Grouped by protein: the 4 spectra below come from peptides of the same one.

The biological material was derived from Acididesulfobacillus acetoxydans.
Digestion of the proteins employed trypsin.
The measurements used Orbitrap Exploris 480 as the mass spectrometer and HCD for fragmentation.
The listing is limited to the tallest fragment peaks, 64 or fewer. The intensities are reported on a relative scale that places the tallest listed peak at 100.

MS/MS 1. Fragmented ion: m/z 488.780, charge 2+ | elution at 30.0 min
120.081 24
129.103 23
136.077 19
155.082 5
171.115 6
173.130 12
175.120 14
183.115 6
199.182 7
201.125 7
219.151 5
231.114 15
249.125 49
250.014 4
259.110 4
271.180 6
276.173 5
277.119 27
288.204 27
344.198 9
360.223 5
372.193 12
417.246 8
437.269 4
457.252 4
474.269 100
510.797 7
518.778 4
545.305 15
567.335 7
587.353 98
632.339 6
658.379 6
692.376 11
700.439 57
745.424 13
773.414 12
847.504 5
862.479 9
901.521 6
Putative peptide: EFLLGEIR
Estimated confidence: 0.99
Labelled peaks: 120.081 (Imm-F) | 171.115 (LG internal) | 175.120 (y1) | 249.125 (a2) | 259.110 (b2-H2O) | 271.180 (y2-NH3) | 277.119 (b2) | 288.204 (y2) | 372.193 (b3-H2O) | 417.246 (y3) | 474.269 (y4) | 587.353 (y5) | 700.439 (y6) | 847.504 (y7)

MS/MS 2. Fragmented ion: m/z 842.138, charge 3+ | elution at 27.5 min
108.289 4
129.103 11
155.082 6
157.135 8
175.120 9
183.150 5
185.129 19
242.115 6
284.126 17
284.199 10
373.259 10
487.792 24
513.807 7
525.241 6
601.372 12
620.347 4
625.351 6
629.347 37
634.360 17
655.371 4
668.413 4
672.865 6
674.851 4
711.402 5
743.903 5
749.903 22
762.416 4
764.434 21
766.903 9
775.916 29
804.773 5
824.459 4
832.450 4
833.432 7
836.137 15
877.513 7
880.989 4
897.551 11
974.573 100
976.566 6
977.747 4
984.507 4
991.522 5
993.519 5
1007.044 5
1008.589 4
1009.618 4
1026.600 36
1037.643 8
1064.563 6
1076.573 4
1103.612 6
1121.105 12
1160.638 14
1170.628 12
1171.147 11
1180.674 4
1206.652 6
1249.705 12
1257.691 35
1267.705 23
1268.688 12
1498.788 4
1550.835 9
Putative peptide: IAVLDRTKEPGSPGEPLYLDVVR
Estimated confidence: 0.99
Labelled peaks: 155.082 (PG internal) | 157.135 (a2) | 175.120 (y1) | 185.129 (b2) | 242.115 (PGS internal) | 284.126 (EPG internal) | 284.199 (b3) | 373.259 (y3) | 487.792 (y8++) | 513.807 (b9++) | 601.372 (y5) | 620.347 (y11-H2O++) | 625.351 (b12-H2O++) | 629.347 (y11++) | 634.360 (b12++) | 668.413 (b6) | 672.865 (y12++) | 711.402 (b14++) | 749.903 (y14++) | 764.434 (y6) | 766.903 (b15-H2O++) | 775.916 (b15++) | 836.137 (p-H2O+++) | 877.513 (y7) | 880.989 (b17++) | 897.551 (b8) | 974.573 (y8) | 1007.044 (y18++) | 1008.589 (b9-H2O) | 1026.600 (b9) | 1064.563 (y19++) | 1076.573 (b20++) | 1103.612 (y9) | 1121.105 (y20++) | 1160.638 (y10) | 1170.628 (y21++) | 1180.674 (b11) | 1249.705 (b12-H2O) | 1257.691 (y11) | 1267.705 (b12) | 1498.788 (y14) | 1550.835 (b15)

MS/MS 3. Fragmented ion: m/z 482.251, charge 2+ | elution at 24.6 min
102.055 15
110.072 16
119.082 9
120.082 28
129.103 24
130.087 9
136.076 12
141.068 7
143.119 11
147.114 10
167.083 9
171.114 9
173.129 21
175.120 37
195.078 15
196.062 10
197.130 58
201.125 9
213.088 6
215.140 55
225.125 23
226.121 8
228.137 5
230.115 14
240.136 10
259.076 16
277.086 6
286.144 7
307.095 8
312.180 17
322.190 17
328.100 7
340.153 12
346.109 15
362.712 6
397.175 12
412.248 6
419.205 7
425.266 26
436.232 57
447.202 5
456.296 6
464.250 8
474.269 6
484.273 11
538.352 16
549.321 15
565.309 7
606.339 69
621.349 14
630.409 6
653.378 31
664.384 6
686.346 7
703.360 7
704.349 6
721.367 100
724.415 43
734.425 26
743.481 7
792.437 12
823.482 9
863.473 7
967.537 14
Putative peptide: ELDGLNFR
Estimated confidence: 0.99
Labelled peaks: 102.055 (a1) | 120.082 (Imm-F) | 143.119 (GL-CO internal) | 171.114 (GL internal) | 175.120 (y1) | 215.140 (a2) | 225.125 (b2-H2O) | 228.137 (LN internal) | 286.144 (LDG internal) | 322.190 (y2) | 340.153 (b3-H2O) | 397.175 (b4-H2O) | 419.205 (y3-NH3) | 436.232 (y3) | 549.321 (y4) | 606.339 (y5) | 703.360 (y6-H2O) | 721.367 (y6)

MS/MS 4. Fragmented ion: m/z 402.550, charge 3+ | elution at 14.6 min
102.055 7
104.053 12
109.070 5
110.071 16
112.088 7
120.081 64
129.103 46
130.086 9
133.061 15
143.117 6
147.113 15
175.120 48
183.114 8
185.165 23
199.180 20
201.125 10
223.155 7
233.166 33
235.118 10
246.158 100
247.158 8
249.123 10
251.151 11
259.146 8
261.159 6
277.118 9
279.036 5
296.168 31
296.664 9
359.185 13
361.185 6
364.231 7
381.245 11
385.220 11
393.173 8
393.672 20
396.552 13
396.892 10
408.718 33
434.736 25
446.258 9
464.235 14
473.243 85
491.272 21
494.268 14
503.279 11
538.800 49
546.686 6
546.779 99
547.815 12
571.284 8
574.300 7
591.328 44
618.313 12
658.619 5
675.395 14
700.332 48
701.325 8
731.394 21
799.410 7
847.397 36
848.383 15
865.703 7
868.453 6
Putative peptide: LFEVAERDAR
Estimated confidence: 0.99
Labelled peaks: 102.055 (Imm-E) | 112.088 (Imm-R-NH3) | 120.081 (Imm-F) | 175.120 (y1) | 233.166 (a2) | 246.158 (y2) | 249.123 (FE-CO internal) | 259.146 (y4++) | 261.159 (b2) | 277.118 (FE internal) | 359.185 (y6++) | 361.185 (y3) | 408.718 (y7++) | 464.235 (y8-H2O++) | 473.243 (y8++) | 546.779 (y9++) | 700.332 (y6-NH3) | 799.410 (y7-NH3)

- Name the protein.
  Pyruvate:ferredoxin oxidoreductase (DEACI_1074, A0A8S0WWS8).

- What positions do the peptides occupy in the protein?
  IAVLDRTKEPGSPGEPLYLDVVR (324-346), ELDGLNFR (732-739), EFLLGEIR (1131-1138), LFEVAERDAR (1153-1162).

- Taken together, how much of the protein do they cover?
  Sequence coverage: 49/1179 residues, 4%.